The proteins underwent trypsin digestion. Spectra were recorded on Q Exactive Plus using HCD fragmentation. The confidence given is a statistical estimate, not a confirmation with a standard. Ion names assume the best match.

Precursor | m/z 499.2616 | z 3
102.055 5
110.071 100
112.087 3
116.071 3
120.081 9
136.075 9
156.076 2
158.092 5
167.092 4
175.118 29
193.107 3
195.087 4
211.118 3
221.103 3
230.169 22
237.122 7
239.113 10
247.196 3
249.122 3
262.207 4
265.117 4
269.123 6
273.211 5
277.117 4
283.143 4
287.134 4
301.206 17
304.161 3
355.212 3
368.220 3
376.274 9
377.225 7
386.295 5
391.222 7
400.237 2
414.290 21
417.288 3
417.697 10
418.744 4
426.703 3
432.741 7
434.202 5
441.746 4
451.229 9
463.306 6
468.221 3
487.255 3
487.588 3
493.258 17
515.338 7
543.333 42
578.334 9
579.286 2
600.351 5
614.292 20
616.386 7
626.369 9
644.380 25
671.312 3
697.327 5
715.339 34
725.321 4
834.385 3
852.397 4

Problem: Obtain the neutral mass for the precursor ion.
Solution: By the relation M = (m/z − 1.00728) × 3, M is 1494.763 Da.

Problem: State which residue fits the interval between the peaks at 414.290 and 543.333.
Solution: Between the peaks lies a gap of 129.043, matching glutamate (E), for which the residue mass is 129.043.

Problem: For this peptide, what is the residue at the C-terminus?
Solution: Arginine, R.

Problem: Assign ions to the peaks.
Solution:
175.118	y(1)
451.229	y(3)
283.143	y(4)++
301.206	b(1)
414.290	b(2)
543.333	b(3)
158.092	y(1)-NH3
434.202	y(3)-NH3
468.221	y(7)-H2O++
626.369	b(4)-CH4SO
273.211	a(1)
386.295	a(2)
515.338	a(3)
493.258	parent-H2O+++
102.055	imm E
112.087	imm R-NH3
120.081	imm F
230.169	whole tag

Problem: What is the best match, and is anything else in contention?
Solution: {"(+229.16)-ALEM(+15.99)LQNEFR": "probable", "(+229.16)-ALEM(+15.99)LQNFER": "unlikely"}

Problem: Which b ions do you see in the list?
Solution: b1, b2 and b3.

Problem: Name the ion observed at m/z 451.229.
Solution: The identity of the m/z 451.229 peak is y(3): the last 3 residues (EFR), charge 1+.

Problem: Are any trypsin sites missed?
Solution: No missed sites.

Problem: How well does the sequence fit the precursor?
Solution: Calc. m/z 499.2641, error -4.9 ppm.